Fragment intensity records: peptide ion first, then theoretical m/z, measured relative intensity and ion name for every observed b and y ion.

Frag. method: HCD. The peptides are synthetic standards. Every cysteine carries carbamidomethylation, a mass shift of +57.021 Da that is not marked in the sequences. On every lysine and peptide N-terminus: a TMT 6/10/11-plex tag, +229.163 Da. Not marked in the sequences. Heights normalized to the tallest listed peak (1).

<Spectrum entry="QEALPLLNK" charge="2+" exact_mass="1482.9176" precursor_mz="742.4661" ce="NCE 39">
<productMz>358.229 376.276 407.273 487.271 490.319 558.308 603.403 671.393 716.487 768.445 813.540 881.529 926.624 994.613 997.661 1108.656 1126.703</productMz>
<I>0.56 0.42 0.02 0.74 0.41 1.00 0.22 0.65 0.05 0.04 0.66 0.09 0.07 0.04 0.06 0.03 0.05</I>
<label>"b1" "y1" "y5^2" "b2" "y2" "b3" "y3" "b4" "y4" "b5" "y5" "b6" "y6" "b7" "y7" "b8" "y8"</label>
</Spectrum>

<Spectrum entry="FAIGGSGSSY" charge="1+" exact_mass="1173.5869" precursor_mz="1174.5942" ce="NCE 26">
<productMz>377.239 448.276 500.199 557.220 561.360 614.242 618.381 675.403 727.326 762.435 798.363 819.456 906.488 993.520</productMz>
<I>0.25 0.60 0.01 0.02 1.00 0.06 0.35 0.24 0.09 0.32 0.10 0.22 0.39 0.38</I>
<label>"b1" "b2" "y5" "y6" "b3" "y7" "b4" "b5" "y8" "b6" "y9" "b7" "b8" "b9"</label>
</Spectrum>

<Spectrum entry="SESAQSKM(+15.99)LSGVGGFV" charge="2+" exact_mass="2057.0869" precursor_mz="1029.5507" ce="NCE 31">
<productMz>265.155 317.202 379.198 446.245 533.277 535.287 604.314 622.320 662.353 718.895 732.373 735.404 762.411 790.921 819.405 840.456 868.966 897.477 971.011 1176.662 1239.697 1323.698 1326.729 1454.787 1612.857</productMz>
<I>0.07 0.13 0.04 0.42 0.19 0.04 0.23 0.10 0.31 0.34 0.26 0.06 0.36 0.52 0.11 1.00 0.39 0.52 0.56 0.11 0.04 0.04 0.06 0.06 0.04</I>
<label>"y2" "b1" "y4" "b2" "b3" "y6" "b4" "y7" "b8^2" "b9^2" "b5" "y8" "b10^2" "b11^2" "b6" "b12^2" "b13^2" "b14^2" "b15^2" "b7" "y10" "b8" "y11" "y12" "y14"</label>
</Spectrum>

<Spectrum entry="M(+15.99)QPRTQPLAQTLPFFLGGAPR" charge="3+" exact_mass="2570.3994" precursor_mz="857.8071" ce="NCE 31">
<productMz>457.252 481.266 599.334 634.853 698.882 717.404 749.406 805.948 864.473 961.525 1034.078 1074.609 1098.108 1175.657 1303.716 1374.753</productMz>
<I>0.07 0.13 0.07 0.07 0.20 0.27 0.33 0.53 0.07 1.00 0.13 0.13 0.07 0.27 0.07 0.07</I>
<label>"y5" "y9^2" "b8^2" "b9^2" "b10^2" "y7" "b11^2" "b12^2" "y8" "y9" "y19^2" "y10" "y20^2" "y11" "y12" "y13"</label>
</Spectrum>

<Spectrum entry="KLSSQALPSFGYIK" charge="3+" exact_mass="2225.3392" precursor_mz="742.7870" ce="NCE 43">
<productMz>294.218 350.760 376.276 394.276 437.792 489.360 501.821 537.340 587.428 593.882 652.423 700.512 709.445 787.544 856.513 874.576 943.545 1002.635 1040.598 1073.672 1186.756</productMz>
<I>0.05 0.04 0.44 0.13 0.26 0.24 1.00 0.41 0.11 0.06 0.07 0.03 0.14 0.03 0.07 0.04 0.06 0.10 0.08 0.06 0.01</I>
<label>"b1^2" "b2^2" "y1" "b3^2" "b4^2" "y2" "b5^2" "b6^2" "b1" "b7^2" "y3" "b2" "y4" "b3" "y5" "b4" "y6" "b5" "y7" "b6" "b7"</label>
</Spectrum>

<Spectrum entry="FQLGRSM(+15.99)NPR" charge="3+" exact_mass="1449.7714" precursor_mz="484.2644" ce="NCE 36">
<productMz>175.119 272.172 310.645 377.239 386.215 416.256 459.772 473.748 505.297 533.289 537.777 590.311 618.381 620.282 638.837 675.403</productMz>
<I>0.40 0.41 0.02 0.32 0.26 0.38 0.10 0.01 1.00 0.08 0.04 0.18 0.22 0.11 0.04 0.24</I>
<label>"y1" "y2" "y5^2" "b1" "y3" "b5^2" "b6^2" "y8^2" "b2" "b7^2" "y9^2" "b8^2" "b3" "y5" "b9^2" "b4"</label>
</Spectrum>

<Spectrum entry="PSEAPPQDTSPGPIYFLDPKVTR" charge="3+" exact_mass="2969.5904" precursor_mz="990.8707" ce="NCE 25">
<productMz>175.119 415.276 543.298 614.335 684.398 711.387 789.466 829.546 866.503 910.019 944.573 960.543 1051.526 1057.657 1152.573 1179.139 1204.725 1214.657 1239.605 1367.788 1393.680 1398.747 1732.000</productMz>
<I>0.02 1.00 0.07 0.26 0.02 0.03 0.04 0.11 0.35 0.03 0.02 0.12 0.12 0.04 0.03 0.14 0.04 0.04 0.21 0.04 0.03 0.02 0.03</I>
<label>"y1" "y5^2" "b3" "b4" "y9^2" "b5" "y11^2" "y5" "y13^2" "y14^2" "y6" "y15^2" "b8" "y7" "b9" "y19^2" "y8" "y20^2" "b10" "y9" "b12" "b22^2" "y13"</label>
</Spectrum>

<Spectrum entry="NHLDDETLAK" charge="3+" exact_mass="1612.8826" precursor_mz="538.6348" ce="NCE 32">
<productMz>241.140 280.702 297.682 344.213 355.195 376.276 412.709 447.313 477.230 481.272 527.754 560.397 584.296 594.356 619.814 661.445 709.383 790.487 824.410 905.514 953.453 1020.541 1054.500</productMz>
<I>0.07 0.02 0.06 0.04 0.29 0.35 0.57 1.00 0.52 0.30 0.35 0.42 0.03 0.09 0.01 0.22 0.07 0.06 0.08 0.06 0.07 0.06 0.05</I>
<label>"b2^2" "y3^2" "b3^2" "b1" "b4^2" "y1" "b5^2" "y2" "b6^2" "b2" "b7^2" "y3" "b8^2" "b3" "b9^2" "y4" "b4" "y5" "b5" "y6" "b6" "y7" "b7"</label>
</Spectrum>

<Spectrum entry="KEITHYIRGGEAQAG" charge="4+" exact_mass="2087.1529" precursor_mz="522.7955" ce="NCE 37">
<productMz>147.076 294.218 356.559 358.739 410.913 415.281 465.805 500.641 534.334 538.656 581.670 587.428 605.349 615.866 648.035 672.408 716.471 872.001 907.520 930.602</productMz>
<I>0.21 0.03 0.03 0.18 0.02 0.12 0.17 0.04 0.17 0.05 1.00 0.01 0.36 0.07 0.21 0.03 0.01 0.10 0.04 0.01</I>
<label>"y2" "b1^2" "b5^3" "b2^2" "b6^3" "b3^2" "b4^2" "b8^3" "b5^2" "b10^3" "b11^3" "b1" "b12^3" "b6^2" "b13^3" "b7^2" "b2" "b11^2" "b12^2" "b4"</label>
</Spectrum>

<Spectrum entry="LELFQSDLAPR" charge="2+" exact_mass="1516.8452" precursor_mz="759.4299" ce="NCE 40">
<productMz>175.119 272.172 343.209 343.254 456.293 472.297 571.320 585.381 658.352 732.449 860.508 933.479 1046.563 1062.567 1175.651</productMz>
<I>0.22 0.36 0.07 0.36 1.00 0.58 0.06 0.51 0.07 0.24 0.14 0.10 0.16 0.34 0.14</I>
<label>"y1" "y2" "y3" "b1" "y4" "b2" "y5" "b3" "y6" "b4" "b5" "y8" "y9" "b7" "b8"</label>
</Spectrum>

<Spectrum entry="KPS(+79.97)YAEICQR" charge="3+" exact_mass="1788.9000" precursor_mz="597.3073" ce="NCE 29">
<productMz>175.119 294.218 303.178 342.744 426.243 463.208 543.293 576.292 587.428 602.247 607.815 664.357 705.335 744.372 776.372 808.401 939.435</productMz>
<I>0.19 1.00 0.03 0.04 0.04 0.03 0.06 0.13 0.18 0.02 0.10 0.04 0.07 0.03 0.07 0.02 0.09</I>
<label>"y1" "b1^2" "y2" "b2^2" "b3^2" "y3" "b5^2" "y4" "b1" "y9^2" "b6^2" "b7^2" "y5" "b8^2" "y6" "b9^2" "y7"</label>
</Spectrum>